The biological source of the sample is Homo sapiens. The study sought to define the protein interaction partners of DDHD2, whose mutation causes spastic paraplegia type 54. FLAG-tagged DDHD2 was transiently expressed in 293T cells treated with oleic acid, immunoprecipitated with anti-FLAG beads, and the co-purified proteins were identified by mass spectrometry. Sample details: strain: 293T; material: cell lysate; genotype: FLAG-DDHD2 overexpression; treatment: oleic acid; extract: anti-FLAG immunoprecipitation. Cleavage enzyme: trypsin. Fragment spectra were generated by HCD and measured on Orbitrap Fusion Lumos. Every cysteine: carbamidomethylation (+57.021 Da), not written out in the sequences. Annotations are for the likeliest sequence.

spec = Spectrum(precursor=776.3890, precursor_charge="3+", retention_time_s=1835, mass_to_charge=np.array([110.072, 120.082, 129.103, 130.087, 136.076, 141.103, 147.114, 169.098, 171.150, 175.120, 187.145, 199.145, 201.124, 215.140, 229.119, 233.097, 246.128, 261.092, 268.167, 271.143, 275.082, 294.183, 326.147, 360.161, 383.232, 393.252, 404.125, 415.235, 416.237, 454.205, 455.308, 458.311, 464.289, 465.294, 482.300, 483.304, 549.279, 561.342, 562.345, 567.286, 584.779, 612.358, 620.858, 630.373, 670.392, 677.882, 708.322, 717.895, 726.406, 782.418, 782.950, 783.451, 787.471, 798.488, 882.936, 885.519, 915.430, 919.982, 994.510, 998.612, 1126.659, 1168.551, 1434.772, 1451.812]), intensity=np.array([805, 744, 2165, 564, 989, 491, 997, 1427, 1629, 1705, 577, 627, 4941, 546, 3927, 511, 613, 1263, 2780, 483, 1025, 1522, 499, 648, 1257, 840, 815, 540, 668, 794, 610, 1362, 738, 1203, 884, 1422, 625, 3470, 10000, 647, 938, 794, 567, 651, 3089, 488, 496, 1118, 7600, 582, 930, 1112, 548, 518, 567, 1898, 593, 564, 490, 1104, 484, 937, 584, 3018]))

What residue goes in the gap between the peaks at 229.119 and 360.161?
Gap: 131.042 | Match: methionine (M) | Residue mass: 131.040

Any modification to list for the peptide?
Negative.

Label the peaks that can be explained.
{"y13 2+": 726.406, "a2": 201.124, "b2": 229.119, "y6": 670.392, "y13": 1451.812, "y8": 885.519, "y1": 175.120, "y4": 458.311, "y13-NH3 2+": 717.895, "y14 2+ isotope": 783.451, "y9": 998.612, "y14 2+": 782.950, "internal-ENC": 404.125, "internal-PNNQ": 454.205, "b3": 360.161, "y13-NH3": 1434.772, "y11 2+": 620.858, "y16 2+": 919.982, "y7": 798.488, "internal-PNN": 326.147, "y12 2+": 677.882, "y10": 1126.659}

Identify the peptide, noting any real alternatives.
DLMENCIPNNQLSKPDALVR
Certainty: 0.99
Runners-up: none in contention

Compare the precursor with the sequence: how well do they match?
From the calculated m/z, 776.3876, an error of +1.8 ppm follows.

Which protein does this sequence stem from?
Macoilin (MACO1, Q8N5G2), residues 366 to 385.

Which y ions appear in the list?
y1, y4, y6, y7, y8, y9, y10, y11, y12, y13, y14 and y16.

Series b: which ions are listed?
b2 and b3.